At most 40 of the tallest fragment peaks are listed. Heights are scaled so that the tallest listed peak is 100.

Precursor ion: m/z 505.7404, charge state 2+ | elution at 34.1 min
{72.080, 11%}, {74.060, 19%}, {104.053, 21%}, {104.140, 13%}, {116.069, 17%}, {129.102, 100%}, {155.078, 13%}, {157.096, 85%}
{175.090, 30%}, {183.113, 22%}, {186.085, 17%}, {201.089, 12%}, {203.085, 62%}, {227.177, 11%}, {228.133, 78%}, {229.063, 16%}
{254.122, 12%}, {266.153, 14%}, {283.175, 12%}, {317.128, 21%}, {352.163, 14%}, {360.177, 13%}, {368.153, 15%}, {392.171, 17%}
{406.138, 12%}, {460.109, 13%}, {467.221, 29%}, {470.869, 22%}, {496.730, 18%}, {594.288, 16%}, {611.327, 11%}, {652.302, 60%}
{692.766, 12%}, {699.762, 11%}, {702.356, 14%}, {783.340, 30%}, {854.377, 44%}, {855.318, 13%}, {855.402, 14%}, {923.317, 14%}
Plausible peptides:
1. GVAMNAVDHP | 0.99
Elemental formula: C42H67N13O14S
Theoretical neutral mass: 1009.4651 Da
Error: +1.1 ppm
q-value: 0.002
Protein match: Large ribosomal subunit protein uL2 (rpl2P, I3R7Q6)
Position in protein: 191-200
Neutral mass: 1009.466 Da
Cleavage: one end was not made by the enzyme
Fragment annotation: a2 (129.102), b2 (157.096), b3 (228.133), AM internal (203.085), y6 (652.302), y8 (854.377), y7 (783.340), AM-CO internal (175.090), y4 (467.221), immonium M (104.053), AMN internal (317.128), precursor-H2O 2+ (496.730), y1 (116.069), NA internal (186.085), y7 2+ (392.171), y3 (368.153), immonium V (72.080)

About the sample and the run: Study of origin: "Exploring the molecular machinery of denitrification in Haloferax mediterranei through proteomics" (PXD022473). This sample is of Haloferax mediterranei ATCC 33500 origin. Sample details: strain: R-4 (ATCC 33500); material: membrane fraction (detergent micelles); genotype: wild type; treatment: anaerobic with 50 mM nitrate (denitrifying); time: 6 days anaerobic incubation; medium: 20% salt water with 0.5% yeast extract; extract: Triton X-100 solubilised membrane proteins; method: reversed-phase peptide LC, positive ESI QTOF, Auto MS/MS. The digesting enzyme was trypsin. The fragments were produced by CID.